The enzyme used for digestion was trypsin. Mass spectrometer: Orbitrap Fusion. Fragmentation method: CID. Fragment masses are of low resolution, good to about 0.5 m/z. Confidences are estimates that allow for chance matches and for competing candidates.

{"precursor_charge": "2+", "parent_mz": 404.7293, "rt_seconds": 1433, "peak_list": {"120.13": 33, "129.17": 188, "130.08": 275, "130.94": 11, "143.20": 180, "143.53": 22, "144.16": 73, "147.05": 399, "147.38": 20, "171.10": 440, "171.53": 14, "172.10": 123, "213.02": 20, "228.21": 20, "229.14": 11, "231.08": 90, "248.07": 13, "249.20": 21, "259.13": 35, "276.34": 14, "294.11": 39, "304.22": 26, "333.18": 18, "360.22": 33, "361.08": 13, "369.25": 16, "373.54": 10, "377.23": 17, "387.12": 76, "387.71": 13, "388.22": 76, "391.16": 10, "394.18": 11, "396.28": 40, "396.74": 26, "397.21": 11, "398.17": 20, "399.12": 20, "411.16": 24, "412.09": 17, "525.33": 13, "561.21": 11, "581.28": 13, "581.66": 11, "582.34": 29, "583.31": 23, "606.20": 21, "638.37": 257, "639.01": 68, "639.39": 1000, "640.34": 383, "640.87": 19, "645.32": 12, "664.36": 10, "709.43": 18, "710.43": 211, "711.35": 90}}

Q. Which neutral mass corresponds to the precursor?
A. By the relation M = (m/z − 1.00728) × 2, M is 807.444 Da.

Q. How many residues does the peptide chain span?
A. Residues: 8.

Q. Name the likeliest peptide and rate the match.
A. VAGGIYTK, probability 99%

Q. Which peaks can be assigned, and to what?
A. 147.05 [y1]; 411.16 [y3]; 638.37 [y6]; 171.10 [b2]; 228.21 [b3]; 129.17 [y1-H2O]; 130.08 [y1-NH3]; 231.08 [y2-NH3]; 143.20 [a2]

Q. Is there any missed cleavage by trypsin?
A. None.

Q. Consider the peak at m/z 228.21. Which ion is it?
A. The identity of the m/z 228.21 peak is b3: the first 3 residues (VAG), charge 1+.